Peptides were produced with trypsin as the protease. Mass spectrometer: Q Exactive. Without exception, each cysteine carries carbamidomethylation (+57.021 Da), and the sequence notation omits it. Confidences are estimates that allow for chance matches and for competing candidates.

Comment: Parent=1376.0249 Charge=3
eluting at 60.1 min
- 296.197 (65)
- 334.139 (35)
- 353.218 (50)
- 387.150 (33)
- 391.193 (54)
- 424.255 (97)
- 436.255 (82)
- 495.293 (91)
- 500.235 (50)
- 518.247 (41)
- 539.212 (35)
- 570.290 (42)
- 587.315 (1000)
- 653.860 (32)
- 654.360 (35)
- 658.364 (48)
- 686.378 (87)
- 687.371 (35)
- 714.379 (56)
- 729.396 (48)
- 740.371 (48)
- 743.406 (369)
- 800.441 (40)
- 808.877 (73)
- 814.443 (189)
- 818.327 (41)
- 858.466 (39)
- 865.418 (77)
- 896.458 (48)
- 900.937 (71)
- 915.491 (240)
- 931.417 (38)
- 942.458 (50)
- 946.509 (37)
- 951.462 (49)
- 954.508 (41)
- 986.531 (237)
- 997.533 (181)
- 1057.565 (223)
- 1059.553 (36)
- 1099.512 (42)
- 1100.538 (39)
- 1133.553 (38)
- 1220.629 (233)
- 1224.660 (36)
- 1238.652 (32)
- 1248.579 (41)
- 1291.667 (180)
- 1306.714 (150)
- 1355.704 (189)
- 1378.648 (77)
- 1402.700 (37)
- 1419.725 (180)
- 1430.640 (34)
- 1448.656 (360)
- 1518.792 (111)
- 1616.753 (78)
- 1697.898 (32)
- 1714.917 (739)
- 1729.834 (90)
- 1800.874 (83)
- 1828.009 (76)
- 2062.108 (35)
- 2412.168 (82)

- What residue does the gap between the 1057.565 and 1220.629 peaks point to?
  With a residue mass of 163.063, tyrosine (Y) matches the gap of 163.064.

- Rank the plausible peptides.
  TDSTIIYTHTDEAPALATYSFLPVVQAYAATAGVPVESR
Confidence in the match: 0.99
Close rivals: none close

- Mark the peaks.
  * 587.32 = y5
* 1714.92 = y17
* 743.41 = y7
* 1448.66 = b13
* 915.49 = y9
* 986.53 = y10
* 1220.63 = y12
* 1057.57 = y11
* 814.44 = y8
* 1419.73 = y14
* 1291.67 = y13
* 1518.79 = y15
* 424.26 = int. PVVQ
* 495.29 = int. PVVQA
* 1729.83 = b16
* 686.38 = y6
* 1800.87 = b17
* 2412.17 = b22
* 1616.75 = b15
* 865.42 = b16++
* 1828.01 = y18
* 808.88 = b15++
* 900.94 = b17++
* 296.20 = int. PVV
* 391.19 = y3
* 942.46 = b18-H2O++
* 500.24 = b5-H2O
* 353.22 = int. APAL
* 951.46 = b18++
* 570.29 = y5-NH3
* 1248.58 = b11
* 518.25 = b5
* 1133.55 = b10
* 1402.70 = y14-NH3
* 2062.11 = y20
* 1430.64 = b13-H2O
* 387.15 = b4-H2O
* 1697.90 = y17-NH3

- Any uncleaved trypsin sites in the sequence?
  No missed cleavages.

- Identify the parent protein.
  Isocitrate dehydrogenase [NADP] (icd, Q0RKL6), residues 2 to 40.

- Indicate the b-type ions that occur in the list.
  b5, b10, b11, b13, b15, b16, b17, b18 and b22.